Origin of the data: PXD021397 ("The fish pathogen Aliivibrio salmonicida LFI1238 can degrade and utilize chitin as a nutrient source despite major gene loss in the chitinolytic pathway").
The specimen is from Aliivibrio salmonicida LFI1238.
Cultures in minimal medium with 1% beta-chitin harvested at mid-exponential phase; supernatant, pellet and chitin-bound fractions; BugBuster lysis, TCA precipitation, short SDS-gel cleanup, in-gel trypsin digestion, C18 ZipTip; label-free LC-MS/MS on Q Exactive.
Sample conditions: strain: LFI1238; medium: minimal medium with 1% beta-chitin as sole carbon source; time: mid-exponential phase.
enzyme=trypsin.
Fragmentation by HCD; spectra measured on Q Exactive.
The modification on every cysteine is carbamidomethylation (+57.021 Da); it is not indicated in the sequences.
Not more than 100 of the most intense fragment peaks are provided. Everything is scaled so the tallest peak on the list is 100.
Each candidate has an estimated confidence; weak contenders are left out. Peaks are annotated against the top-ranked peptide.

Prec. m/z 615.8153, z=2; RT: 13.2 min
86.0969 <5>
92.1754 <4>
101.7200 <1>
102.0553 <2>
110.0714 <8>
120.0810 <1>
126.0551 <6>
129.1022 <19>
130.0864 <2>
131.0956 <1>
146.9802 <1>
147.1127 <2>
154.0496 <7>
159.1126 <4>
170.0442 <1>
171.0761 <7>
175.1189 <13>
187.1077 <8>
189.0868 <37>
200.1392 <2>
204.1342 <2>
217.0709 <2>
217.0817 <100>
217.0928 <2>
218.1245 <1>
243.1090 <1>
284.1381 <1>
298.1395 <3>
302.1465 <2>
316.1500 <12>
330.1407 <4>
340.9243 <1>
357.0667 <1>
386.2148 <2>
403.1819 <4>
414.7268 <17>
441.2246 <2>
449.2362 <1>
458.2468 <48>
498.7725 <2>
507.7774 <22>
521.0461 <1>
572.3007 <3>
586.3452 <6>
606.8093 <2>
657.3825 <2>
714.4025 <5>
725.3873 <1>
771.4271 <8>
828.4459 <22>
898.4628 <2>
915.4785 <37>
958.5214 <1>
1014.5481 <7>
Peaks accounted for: 102.0553 Imm-E, 159.1126 VS-CO internal, 175.1189 y1, 187.1077 VS internal, 189.0868 a2, 200.1392 AK internal, 217.0817 b2, 243.1090 GGGA internal, 284.1381 PW internal, 298.1395 b3-H2O, 316.1500 b3, 386.2148 y7^2, 403.1819 b4, 414.7268 y8^2, 441.2246 y3-NH3, 449.2362 y9-H2O^2, 458.2468 y3, 498.7725 y10-H2O^2, 507.7774 y10^2, 572.3007 y11^2, 586.3452 y4, 606.8093 precursor-H2O^2, 657.3825 y5, 714.4025 y6, 771.4271 y7, 828.4459 y8, 915.4785 y9, 1014.5481 y10
Best candidate: SEVSGGGAKPWR - near certain, 99%
Modified residues: none
Chemical formula: C53H83N17O17
Calculated monoisotopic mass: 1229.6153 Da
Error: +0.6 ppm
Intensity explained: 82%
Bond coverage: 10 of 11
Taxon: Aliivibrio salmonicida
Measured neutral mass: 1229.616 Da